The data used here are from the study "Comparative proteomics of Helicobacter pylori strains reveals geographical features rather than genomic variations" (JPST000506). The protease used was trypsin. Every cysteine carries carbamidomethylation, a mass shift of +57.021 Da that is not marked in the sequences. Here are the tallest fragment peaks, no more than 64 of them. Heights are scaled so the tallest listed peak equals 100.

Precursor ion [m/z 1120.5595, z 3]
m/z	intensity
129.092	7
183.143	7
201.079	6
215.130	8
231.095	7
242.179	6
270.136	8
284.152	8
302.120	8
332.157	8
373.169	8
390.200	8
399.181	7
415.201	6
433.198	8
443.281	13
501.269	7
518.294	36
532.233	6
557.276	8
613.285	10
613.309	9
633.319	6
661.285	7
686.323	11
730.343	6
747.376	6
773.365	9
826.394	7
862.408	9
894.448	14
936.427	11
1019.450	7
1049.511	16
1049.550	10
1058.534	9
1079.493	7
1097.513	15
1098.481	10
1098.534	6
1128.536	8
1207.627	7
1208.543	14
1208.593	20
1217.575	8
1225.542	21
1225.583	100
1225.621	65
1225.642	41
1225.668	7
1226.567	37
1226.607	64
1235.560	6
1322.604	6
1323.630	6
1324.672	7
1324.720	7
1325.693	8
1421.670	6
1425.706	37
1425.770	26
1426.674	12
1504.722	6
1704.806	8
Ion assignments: 633.32 y5, 747.38 y6, 894.45 y7, 1128.54 y9, 1225.58 y10, 613.31 y10++, 1324.67 y11, 1425.71 y12, 686.32 b6, 773.37 b7, 936.43 b8, 1049.51 b9, 1235.56 b11, 1322.60 b12, 1421.67 b13, 826.39 b15++, 501.27 y4-NH3, 730.34 y6-NH3, 1208.59 y10-NH3, 1217.58 b11-H2O, 1504.72 b14-H2O, 1704.81 b16-H2O, 332.16 int(PAY), 373.17 int(KED)
Putative IDs:
* LKEDAESYLGESVTEAVITVPAYFNDSQRK (very high)
Modified residues: none
Molecular formula: C148H231N37O52
Precursor error: -0.1 ppm
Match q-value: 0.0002
From protein: Chaperone protein DnaK (dnaK, P55994)